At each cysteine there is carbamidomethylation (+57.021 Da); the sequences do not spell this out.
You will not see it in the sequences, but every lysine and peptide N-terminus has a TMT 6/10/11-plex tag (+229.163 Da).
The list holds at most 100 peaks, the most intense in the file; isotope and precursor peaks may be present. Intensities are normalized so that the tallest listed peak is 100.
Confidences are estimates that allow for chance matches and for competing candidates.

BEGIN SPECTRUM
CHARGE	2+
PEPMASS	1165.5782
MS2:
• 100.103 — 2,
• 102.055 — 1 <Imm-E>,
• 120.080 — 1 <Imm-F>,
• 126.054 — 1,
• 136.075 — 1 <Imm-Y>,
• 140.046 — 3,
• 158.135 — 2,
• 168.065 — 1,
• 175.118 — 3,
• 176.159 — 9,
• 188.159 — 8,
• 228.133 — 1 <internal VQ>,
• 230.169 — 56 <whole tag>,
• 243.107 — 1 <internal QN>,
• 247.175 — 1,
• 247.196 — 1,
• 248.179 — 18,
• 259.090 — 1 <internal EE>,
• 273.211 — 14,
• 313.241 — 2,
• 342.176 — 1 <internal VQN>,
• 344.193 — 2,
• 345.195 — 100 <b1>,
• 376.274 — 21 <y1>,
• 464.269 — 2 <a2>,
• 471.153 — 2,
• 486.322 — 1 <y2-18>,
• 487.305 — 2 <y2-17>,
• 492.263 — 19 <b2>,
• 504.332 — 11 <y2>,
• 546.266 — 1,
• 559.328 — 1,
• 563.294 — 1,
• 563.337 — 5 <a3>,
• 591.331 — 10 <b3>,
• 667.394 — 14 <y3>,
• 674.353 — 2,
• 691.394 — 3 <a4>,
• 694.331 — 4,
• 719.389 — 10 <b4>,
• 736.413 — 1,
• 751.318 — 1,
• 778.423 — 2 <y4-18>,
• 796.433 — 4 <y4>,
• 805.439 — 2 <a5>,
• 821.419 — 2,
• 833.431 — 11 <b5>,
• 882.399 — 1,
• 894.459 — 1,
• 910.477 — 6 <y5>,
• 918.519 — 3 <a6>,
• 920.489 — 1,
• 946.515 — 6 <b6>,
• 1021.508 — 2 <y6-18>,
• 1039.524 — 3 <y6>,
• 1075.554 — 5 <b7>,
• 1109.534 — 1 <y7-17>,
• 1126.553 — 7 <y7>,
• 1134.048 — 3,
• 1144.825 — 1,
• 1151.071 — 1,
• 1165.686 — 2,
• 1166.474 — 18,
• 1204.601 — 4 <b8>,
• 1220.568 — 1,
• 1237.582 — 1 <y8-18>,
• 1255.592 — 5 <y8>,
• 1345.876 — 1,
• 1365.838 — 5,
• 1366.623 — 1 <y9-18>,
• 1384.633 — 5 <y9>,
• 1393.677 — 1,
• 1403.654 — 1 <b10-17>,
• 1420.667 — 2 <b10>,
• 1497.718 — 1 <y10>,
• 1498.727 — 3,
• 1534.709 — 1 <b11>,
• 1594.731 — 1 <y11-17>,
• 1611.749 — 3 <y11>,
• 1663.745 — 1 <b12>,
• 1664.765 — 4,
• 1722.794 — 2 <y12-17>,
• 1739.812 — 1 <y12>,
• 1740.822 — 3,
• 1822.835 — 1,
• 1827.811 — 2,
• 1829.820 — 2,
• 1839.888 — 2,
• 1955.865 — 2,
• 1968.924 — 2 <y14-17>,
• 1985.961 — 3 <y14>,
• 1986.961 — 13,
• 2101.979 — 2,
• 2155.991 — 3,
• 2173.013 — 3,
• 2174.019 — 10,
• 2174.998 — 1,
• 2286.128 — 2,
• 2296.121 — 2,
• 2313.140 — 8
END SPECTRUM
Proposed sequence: N(deam)FVQNIEESENEYQK
Reliability: 0.99
Chemical formula: C96[13C]8H158N22[15N]2O36
Monoisotopic mass: 2329.1480 Da
Precursor error: -2.6 ppm
Observed mass: 2329.142 Da
Residues the ladder does not order: none

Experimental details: Species of origin: Nematostella vectensis. Experimental condition: material: decellularized mesoglea (extracellular matrix). The proteins underwent trypsin digestion. Instrument used: Q Exactive.